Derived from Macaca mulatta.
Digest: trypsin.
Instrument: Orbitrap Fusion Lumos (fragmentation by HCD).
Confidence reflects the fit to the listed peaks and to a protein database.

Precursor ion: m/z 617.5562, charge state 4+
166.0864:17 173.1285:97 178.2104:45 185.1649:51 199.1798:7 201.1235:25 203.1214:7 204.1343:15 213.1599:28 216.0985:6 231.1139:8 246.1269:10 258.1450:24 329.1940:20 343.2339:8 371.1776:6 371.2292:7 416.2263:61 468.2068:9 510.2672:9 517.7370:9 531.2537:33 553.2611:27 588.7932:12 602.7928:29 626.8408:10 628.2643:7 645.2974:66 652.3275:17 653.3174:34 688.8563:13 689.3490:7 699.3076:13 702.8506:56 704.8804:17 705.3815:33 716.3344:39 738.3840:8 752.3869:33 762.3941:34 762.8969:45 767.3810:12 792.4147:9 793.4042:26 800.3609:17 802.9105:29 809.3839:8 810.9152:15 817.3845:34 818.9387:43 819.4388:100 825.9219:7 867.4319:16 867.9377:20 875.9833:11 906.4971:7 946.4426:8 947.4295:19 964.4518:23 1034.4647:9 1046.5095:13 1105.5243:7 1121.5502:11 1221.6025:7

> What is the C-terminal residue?
Arginine (R).

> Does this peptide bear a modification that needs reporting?
No, none.

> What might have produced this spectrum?
SLGISPFHEHAEVVFTANDSGPR
ID confidence: 99%

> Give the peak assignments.
y3 329.1940, y4 416.2263, y5 531.2537, y6 645.2974, y7 716.3344, y8 817.3845, y9 964.4518, b2 201.1235, b3 258.1450, b4 371.2292, b11^2 588.7932, b12^2 653.3174, b13^2 702.8506, b14^2 752.3869, b15^2 825.9219, y6-NH3 628.2643, y7-NH3 699.3076, y8-NH3 800.3609, y9-H2O 946.4426, y9-NH3 947.4295, b16-H2O^2 867.4319, a2 173.1285, a4 343.2339, b16-H2O^2 iso1 867.9377

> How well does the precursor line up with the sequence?
Error +1.2 ppm vs. calculated m/z 617.5555.

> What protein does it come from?
Transthyretin (TTR, A0A5F8AU90), residues 103 to 125; it is shared, with other genes numbering 1.

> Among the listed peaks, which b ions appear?
b2, b3, b4, b11, b12, b13, b14 and b15.